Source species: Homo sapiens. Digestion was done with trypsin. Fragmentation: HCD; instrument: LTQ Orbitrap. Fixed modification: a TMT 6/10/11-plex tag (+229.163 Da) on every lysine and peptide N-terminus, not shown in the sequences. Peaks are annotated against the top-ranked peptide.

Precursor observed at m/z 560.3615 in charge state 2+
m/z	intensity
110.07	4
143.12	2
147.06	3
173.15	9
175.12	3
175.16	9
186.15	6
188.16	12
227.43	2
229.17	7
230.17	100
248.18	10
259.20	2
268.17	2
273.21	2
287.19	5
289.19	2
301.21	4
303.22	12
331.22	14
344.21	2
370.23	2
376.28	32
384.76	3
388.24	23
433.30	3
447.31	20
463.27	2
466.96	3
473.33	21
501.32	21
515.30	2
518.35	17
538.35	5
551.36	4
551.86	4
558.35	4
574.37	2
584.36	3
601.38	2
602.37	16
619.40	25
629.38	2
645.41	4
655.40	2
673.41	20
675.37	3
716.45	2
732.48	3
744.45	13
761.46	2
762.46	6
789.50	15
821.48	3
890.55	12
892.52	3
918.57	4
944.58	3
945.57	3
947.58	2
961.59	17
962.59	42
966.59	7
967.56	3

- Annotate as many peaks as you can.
  230.17 is tag ion; 303.22 is a1; 331.22 is b1; 370.23 is b2-18; 376.28 is y1; 388.24 is b2; 447.31 is y2; 473.33 is a3; 501.32 is b3; 518.35 is y3; 551.36 is prec-18(2+); 551.86 is prec-18(2+) iso1; 574.37 is a4; 584.36 is b4-18; 601.38 is y4-18; 602.37 is b4; 619.40 is y4; 645.41 is a5; 655.40 is b5-18; 673.41 is b5; 716.45 is a6; 732.48 is y5; 744.45 is b6; 789.50 is y6

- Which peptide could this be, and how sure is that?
  TGITAAK, probability 99%

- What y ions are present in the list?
  y1, y2, y3, y4, y5 and y6.

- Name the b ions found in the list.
  b1, b2, b3, b4, b5 and b6.

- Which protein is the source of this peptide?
  Carnitine O-palmitoyltransferase 2, mitochondrial (CPT2, P23786), residues 425 to 431.